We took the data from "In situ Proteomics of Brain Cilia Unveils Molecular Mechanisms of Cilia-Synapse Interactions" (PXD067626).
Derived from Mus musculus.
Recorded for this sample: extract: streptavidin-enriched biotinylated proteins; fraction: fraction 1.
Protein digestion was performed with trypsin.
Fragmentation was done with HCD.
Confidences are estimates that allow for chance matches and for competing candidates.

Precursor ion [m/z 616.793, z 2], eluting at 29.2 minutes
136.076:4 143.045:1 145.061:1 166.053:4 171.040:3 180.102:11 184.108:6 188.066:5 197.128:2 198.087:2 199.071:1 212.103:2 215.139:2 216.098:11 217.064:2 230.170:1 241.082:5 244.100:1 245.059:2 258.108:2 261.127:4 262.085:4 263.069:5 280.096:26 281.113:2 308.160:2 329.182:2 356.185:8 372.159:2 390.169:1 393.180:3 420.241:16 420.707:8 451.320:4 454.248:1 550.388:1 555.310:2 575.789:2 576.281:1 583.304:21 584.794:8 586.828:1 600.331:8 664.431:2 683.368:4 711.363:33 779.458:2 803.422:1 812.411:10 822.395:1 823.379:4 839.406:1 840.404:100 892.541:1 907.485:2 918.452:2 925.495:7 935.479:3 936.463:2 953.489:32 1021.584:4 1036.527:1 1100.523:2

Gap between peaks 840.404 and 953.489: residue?
The distance between the peaks is 113.085, which fits the residue mass of leucine or isoleucine (L/I), 113.084.

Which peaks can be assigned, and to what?
- y2 +M(+15.99)N, 280.096
- y3 +L, 393.180
- b1 +(+304.21)-D, 420.241
- b2 +Y, 583.304
- b3 +Q, 711.363
- b4 +E, 840.404
- b5 +L, 953.489
- b6 +M(+15.99), 1100.523
- y2-CH4SO, 216.098
- y2-H2O, 262.085
- y2-NH3, 263.069
- y3-CH4SO, 329.182
- b4-H2O, 822.395
- b4-NH3, 823.379
- b5-H2O, 935.479
- b5-NH3, 936.463
- b6-CH4SO, 1036.527
- a2, 555.310
- a3, 683.368
- a4, 812.411
- a5, 925.495
- precursor-CH4SO²⁺, 584.794
- internal QE, 258.108
- internal LM(+15.99), 261.127
- internal ELM(+15.99)-H2O, 372.159
- internal ELM(+15.99), 390.169
- Y immonium, 136.076

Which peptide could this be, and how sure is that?
(+304.21)-DYQELM(+15.99)N
Probability correct: 99%
Alternatives: none in contention

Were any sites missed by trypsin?
Missed sites: 0.

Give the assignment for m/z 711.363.
m/z 711.363 is assigned as b3, that is, the first 3 residues (DYQ), charge 1+.